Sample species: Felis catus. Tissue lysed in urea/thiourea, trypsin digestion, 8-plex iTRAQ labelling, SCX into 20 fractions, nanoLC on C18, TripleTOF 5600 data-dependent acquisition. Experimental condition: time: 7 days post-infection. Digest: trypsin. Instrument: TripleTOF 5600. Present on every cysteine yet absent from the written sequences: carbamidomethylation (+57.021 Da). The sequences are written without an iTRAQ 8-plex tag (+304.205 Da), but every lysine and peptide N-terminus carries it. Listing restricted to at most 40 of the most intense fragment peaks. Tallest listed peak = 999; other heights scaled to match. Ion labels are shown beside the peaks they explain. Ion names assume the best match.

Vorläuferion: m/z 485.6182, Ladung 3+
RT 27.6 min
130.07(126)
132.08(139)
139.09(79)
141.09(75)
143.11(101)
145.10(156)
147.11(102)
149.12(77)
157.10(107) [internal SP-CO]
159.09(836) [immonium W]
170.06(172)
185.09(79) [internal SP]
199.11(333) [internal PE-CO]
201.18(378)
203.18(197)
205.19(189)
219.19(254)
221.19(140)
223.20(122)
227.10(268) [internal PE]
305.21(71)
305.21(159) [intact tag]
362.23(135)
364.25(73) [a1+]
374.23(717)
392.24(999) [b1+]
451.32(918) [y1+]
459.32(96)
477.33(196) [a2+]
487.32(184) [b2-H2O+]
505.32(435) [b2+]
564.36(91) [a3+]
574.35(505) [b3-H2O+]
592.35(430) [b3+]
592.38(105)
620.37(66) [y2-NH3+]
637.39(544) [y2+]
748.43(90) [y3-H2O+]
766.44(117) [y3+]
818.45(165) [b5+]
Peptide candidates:
1. SISPEWK, 99%
Modifications: only the fixed ones | Molecular formula: C53[13C]14H107N15[15N]2O18 | Calculated mass: 1453.8390 Da | Explained intensity: 66% | Cleavages seen: 6 of 6 | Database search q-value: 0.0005 | Source protein: Myosin IC (MYO1C, A0ABI8ALD7) | Observed mass: 1453.833 Da